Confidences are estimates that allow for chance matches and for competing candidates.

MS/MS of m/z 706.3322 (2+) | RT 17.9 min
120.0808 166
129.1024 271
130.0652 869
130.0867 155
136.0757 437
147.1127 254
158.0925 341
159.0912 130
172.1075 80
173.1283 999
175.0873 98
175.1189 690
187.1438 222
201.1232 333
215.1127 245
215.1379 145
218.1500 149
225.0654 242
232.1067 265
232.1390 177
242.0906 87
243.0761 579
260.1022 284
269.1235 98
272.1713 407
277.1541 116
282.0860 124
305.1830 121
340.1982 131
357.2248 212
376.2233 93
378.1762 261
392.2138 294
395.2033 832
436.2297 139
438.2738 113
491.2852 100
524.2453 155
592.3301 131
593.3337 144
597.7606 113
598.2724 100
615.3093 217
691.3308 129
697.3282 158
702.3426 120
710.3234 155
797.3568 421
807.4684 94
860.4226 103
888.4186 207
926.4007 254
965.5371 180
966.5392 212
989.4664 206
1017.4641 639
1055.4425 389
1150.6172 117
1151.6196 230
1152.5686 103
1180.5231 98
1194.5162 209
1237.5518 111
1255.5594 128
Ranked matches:
* SLREESWEYGR - confident, 99%
Modified residues: none
Chemical formula: C61H90N18O21
Precursor error: -2.1 ppm
Bond coverage: 9 of 10
Protein match: Putative RNA-binding protein Luc7-like 1 (Luc7l, Q9CYI4)
Organism: Mus musculus
Precursor neutral mass: 1410.650 Da
Stretches of unproven order: S1-L2
Assigned peaks: imm Y 136.0757, y1-NH3 158.0925, imm W 159.0912, a2 173.1283, y1 175.1189, b2 201.1232, y2-NH3 215.1127, y2 232.1390, b3-NH3 340.1982, b3 357.2248, y3-NH3 378.1762, y3 395.2033, y4 524.2453, y9-NH3 2+ 597.7606, b5 615.3093, prec-H2O 2+ 697.3282, b6 702.3426, y5 710.3234, y6 797.3568, a7 860.4226, b7 888.4186, y7 926.4007, a8 989.4664, b8 1017.4641, y8 1055.4425, b9 1180.5231, y9-NH3 1194.5162, b10 1237.5518

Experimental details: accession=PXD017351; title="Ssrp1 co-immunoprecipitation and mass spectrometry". This sample is of Mus musculus origin. Sample details: strain: E14 embryonic stem cells; material: cells; treatment: control: 3HA tag only (empty pCAG-3HA); extract: anti-HA immunoprecipitation. Digestion was done with trypsin. Precursors were fragmented using HCD; instrument: Q Exactive.